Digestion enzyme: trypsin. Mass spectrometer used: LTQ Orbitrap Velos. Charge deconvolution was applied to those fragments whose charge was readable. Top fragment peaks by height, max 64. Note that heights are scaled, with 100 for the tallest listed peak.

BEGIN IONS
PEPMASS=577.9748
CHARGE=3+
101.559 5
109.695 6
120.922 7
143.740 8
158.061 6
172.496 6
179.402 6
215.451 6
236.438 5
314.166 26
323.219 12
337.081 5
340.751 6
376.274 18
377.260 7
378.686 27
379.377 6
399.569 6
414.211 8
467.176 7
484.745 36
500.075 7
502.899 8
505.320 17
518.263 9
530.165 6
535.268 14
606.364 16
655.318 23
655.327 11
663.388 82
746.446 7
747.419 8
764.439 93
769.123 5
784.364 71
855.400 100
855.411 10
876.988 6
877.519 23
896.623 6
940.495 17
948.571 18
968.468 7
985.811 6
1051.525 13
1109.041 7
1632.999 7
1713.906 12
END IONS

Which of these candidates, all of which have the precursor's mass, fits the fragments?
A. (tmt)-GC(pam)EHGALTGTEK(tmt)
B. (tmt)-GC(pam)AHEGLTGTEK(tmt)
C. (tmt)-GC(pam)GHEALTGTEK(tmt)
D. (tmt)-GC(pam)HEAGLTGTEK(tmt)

C

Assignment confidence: 99%
Ion assignments: 376.274 [y1 +K(tmt)], 505.320 [y2 +E], 606.364 [y3 +T], 663.388 [y4 +G], 764.439 [y5 +T], 877.519 [y6 +L], 948.571 [y7 +A], 518.263 [b3 +(tmt)-GC(pam)G], 655.318 [b4 +H], 784.364 [b5 +E], 855.400 [b6 +A], 968.468 [b7 +L], 484.745 [b7++], 535.268 [b8++ +T], 747.419 [y5-NH3], 1051.525 [b8-H2O]